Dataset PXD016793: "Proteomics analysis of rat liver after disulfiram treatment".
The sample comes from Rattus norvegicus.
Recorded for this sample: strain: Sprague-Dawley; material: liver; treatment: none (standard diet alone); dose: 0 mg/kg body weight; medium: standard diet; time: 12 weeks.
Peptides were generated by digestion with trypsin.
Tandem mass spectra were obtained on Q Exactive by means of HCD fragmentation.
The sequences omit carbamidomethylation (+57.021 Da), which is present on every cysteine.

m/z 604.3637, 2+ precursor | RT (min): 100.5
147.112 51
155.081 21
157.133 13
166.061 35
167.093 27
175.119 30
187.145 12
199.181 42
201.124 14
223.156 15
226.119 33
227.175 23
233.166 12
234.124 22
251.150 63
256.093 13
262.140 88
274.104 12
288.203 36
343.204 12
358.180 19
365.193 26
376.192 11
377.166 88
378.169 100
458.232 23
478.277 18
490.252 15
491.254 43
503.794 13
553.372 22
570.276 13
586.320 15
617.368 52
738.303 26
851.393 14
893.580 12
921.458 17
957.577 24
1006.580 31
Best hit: IHNLIPIM(ox)LK
Confidence: 99%
Alternative assignments: none found
Modified residues: oxidation on M8 | Monoisotopic mass: 1206.7159 Da | Error: -2.5 ppm | Backbone bonds with an ion: 5 of 9 | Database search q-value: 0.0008 | Protein match: Atypical kinase COQ8A, mitochondrial (Coq8a, Q5BJQ0) | Location: 588-597 | Neutral mass: 1206.713 Da | Order not shown by the fragments: I1-H2, P6-L9
Peak labels: y1+ +K 147.112 | y5+ 617.368 | y8+ +NLI 957.577 | b2+ +IH 251.150 | b3+ +N 365.193 | b4+ +L 478.277 | y5-CH4SO+ 553.372 | y8-CH4SO+ 893.580 | a2+ 223.156 | int. PIM(ox) 358.180